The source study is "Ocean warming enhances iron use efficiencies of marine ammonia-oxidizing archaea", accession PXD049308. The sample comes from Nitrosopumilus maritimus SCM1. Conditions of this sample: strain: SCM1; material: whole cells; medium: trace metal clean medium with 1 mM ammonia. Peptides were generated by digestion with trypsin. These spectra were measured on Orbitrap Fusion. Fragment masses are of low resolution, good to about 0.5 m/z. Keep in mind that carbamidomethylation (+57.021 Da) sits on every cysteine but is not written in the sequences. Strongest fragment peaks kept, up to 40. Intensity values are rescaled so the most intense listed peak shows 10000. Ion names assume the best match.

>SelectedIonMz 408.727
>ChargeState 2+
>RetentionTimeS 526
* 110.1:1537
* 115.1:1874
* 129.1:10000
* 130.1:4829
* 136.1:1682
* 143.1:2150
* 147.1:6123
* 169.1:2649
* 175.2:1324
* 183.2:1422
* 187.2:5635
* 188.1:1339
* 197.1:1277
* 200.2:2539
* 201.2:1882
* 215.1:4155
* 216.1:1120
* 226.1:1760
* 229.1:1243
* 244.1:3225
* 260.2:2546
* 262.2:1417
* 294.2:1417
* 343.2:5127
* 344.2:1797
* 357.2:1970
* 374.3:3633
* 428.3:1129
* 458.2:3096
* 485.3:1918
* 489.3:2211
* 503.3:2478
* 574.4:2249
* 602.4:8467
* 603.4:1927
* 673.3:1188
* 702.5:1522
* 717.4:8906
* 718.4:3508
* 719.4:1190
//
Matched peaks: y1-18 at 129.1 | y1 at 147.1 | b2-18 at 226.1 | b2 at 244.1 | y2 at 262.2 | b3 at 343.2 | y3-18 at 357.2 | y6 at 702.5
Hits:
1. NEVVLDK (high)
Modifications: none; Intensity explained: 27%; Cleavages seen: 5 of 6; Protein match: GTP cyclohydrolase III (gch3, A9A632); Protein positions: 107-113; Species: Nitrosopumilus maritimus; Order not shown by the fragments: V4-L5